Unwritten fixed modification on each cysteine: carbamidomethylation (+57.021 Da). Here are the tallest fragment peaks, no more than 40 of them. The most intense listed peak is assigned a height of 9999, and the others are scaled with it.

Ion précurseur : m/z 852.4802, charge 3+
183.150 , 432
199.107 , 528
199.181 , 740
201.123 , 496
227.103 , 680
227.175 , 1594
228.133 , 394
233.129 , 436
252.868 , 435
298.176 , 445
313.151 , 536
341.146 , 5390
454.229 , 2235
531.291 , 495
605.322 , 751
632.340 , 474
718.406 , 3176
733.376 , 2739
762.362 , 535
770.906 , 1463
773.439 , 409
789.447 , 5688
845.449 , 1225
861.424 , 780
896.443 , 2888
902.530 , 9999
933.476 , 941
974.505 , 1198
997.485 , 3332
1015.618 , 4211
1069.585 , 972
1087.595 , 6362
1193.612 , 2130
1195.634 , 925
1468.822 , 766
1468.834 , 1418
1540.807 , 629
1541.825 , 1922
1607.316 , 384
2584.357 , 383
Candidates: {"LLVGGFGLCGIPENLIIALNTSGVK": "fairly confident"}
Modifications: only the fixed ones | Calculated mass: 2554.4193 Da | Cleavages seen: 8 of 24 | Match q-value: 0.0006 | Taxon: Nematostella vectensis
Peak identities: 199.11 int. PE-CO, 199.18 a2, 227.10 int. PE, 227.18 b2, 228.13 int. NL, 341.15 int. PEN, 454.23 int. IPEN, 605.32 y6, 718.41 y7, 789.45 y8, 902.53 y9, 974.51 b10, 1015.62 y10, 1069.59 b11-H2O, 1087.60 b11, 1468.83 y14, 1540.81 b15

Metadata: The sample comes from Nematostella vectensis. Enzymatic digestion was performed using trypsin. The mass spectrometer was Q Exactive. Note that fragments of known charge are reported as if singly charged.